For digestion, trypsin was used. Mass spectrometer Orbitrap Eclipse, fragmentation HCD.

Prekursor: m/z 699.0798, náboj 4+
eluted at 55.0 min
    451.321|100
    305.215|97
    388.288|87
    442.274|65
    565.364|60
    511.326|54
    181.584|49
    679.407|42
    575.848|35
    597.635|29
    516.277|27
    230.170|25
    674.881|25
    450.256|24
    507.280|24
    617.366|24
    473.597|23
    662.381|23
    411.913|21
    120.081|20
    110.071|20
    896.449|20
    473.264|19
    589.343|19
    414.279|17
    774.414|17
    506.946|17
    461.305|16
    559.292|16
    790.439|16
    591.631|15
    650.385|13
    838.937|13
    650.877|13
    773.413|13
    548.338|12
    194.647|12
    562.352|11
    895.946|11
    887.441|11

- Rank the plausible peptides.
  (tmtpro)-HFK(tmtpro)ET(ph)DS(ph)EEDQNNK(tmtpro)
Estimated probability: 99%

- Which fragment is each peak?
  y1	451.321
cleaved tag	305.215
b1	442.274
y2	565.364
b3(2+)	511.326
y3	679.407
b4(2+)	575.848
b6-H3PO4(2+)	674.881
b5-H3PO4(2+)	617.366
y3-NH3	662.381
immonium F	120.081
immonium H	110.071
b2	589.343
a1	414.279
y4-NH3	790.439
y2-NH3	548.338
internal K(tmtpro)E	562.352

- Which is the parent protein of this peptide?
  Ubiquitin carboxyl-terminal hydrolase 1, putative (PF3D7_0104300, Q8I296), residues 1406 to 1419.

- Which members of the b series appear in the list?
  b1, b2, b3 and b4.